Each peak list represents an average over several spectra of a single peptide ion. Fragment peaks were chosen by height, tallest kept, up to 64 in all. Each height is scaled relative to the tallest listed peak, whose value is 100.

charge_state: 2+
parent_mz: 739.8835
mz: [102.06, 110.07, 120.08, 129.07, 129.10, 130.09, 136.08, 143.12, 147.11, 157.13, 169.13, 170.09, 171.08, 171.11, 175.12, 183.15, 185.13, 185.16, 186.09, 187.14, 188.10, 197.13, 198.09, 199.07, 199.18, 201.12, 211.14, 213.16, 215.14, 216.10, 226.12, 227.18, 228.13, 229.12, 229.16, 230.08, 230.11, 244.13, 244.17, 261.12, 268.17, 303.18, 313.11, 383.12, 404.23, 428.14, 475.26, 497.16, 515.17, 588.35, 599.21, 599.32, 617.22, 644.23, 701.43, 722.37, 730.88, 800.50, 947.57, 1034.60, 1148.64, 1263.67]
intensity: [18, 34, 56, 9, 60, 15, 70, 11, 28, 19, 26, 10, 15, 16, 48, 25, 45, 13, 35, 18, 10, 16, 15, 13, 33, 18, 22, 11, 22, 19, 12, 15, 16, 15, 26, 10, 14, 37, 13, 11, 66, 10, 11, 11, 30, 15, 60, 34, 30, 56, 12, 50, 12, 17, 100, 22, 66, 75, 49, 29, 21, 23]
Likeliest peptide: QSDNSFVLLATQR (confidence 0.99)
Calculated monoisotopic mass: 1477.7525 Da; Bond coverage: 11 of 12; Residues the ladder does not order: Q1-S2
Ion assignments: 175.12: y1 +R | 303.18: y2 +Q | 404.23: y3 +T | 475.26: y4 +A | 588.35: y5 +L | 701.43: y6 +L | 800.50: y7 +V | 947.57: y8 +F | 1034.60: y9 +S | 1148.64: y10 +N | 1263.67: y11 +D | 216.10: b2 +QS | 198.09: b2-H2O | 199.07: b2-NH3 | 313.11: b3-H2O | 428.14: b4-NH3 | 515.17: b5-NH3 | 188.10: a2 | 730.88: parent-H2O++ | 157.13: int. LA-CO | 185.13: int. LA | 185.16: int. VL-CO | 199.18: int. LL-CO | 213.16: int. VL | 227.18: int. LL | 230.08: int. DN | 230.11: int. TQ | 120.08: imm F

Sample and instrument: The sample comes from Escherichia coli. Acquired with HCD fragmentation.